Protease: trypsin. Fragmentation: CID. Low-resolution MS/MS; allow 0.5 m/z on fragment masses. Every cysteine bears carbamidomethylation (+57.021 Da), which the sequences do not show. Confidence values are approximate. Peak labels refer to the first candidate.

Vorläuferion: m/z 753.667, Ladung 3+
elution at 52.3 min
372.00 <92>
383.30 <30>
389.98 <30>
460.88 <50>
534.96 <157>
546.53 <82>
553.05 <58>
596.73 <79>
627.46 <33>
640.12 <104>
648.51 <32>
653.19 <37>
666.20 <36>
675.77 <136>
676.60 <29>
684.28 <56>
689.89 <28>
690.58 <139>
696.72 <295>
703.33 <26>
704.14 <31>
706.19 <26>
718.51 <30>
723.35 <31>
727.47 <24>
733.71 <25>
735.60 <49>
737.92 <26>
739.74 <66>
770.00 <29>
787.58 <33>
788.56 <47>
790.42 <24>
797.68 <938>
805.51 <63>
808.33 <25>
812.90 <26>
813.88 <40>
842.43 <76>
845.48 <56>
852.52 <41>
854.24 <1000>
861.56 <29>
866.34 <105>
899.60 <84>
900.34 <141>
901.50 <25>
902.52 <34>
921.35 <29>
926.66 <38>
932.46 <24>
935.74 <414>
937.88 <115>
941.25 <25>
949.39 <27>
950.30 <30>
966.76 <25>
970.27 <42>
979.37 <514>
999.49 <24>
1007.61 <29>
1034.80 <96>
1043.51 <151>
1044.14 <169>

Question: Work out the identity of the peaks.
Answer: [(383.30, "y3"), (534.96, "b9++"), (546.53, "y4"), (640.12, "y10++"), (696.72, "y11++"), (797.68, "y13++"), (805.51, "y6"), (854.24, "y14++"), (902.52, "y7-H2O"), (935.74, "y15++"), (979.37, "y16++"), (1034.80, "y17-H2O++ or b17-NH3++")]

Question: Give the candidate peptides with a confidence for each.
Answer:
- [Acetyl]-MESYISDLSRDDCVYHAR (prob. 99%)

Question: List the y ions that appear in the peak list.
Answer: y3, y4, y6, y10, y11, y13, y14, y15 and y16.

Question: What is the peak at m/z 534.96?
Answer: Ion b9++ is the peak at m/z 534.96: the first 9 residues (MESYISDLS), charge 2+.